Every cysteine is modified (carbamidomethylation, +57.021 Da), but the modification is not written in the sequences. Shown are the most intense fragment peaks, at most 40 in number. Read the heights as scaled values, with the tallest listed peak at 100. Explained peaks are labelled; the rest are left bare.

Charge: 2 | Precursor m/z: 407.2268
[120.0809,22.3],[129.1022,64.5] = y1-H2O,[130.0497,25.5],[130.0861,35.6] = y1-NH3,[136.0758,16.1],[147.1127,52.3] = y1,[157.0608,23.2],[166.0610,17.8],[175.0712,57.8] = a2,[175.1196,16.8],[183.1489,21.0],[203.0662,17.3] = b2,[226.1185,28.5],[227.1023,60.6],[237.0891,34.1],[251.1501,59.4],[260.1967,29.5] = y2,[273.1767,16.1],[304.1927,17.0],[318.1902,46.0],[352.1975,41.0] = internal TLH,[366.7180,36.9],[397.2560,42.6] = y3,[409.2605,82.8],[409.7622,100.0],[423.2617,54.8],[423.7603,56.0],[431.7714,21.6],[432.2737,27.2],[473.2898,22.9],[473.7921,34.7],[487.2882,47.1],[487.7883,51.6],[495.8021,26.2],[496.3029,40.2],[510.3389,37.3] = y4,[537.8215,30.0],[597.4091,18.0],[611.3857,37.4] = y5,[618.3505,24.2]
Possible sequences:
  DSTLHLK, almost certain, 99%
Modified residues: none
Elemental formula: C35H60N10O12
Calculated mass: 812.4392 Da
Precursor mass error: -0.2 ppm
Matched intensity: 28%
Backbone bonds with an ion: 5 of 6
Residues whose order the peaks leave open: D1-S2

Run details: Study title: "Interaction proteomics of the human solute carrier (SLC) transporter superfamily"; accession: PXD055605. In terms of species, the sample is from Homo sapiens. Affinity purification–mass spectrometry map of protein interactors for about 400 human solute carrier transporters, each expressed as a doxycycline-inducible strep-HA-tagged bait in HEK 293 cells. This subset holds two biological replicate pulldowns of a single bait, SLC15A3. Experimental condition: strain: HEK 293 Jump In T-REx; material: cells; genotype: overexpression of strep-HA-tagged SLC15A3; treatment: doxycycline induction; dose: 1 µg/mL doxycycline; time: 24 h induction; medium: high-glucose DMEM with 10% FBS; extract: StrepTactin affinity purification. The peptides come from proteins digested with trypsin. The instrument was Q Exactive, and the fragmentation method was HCD.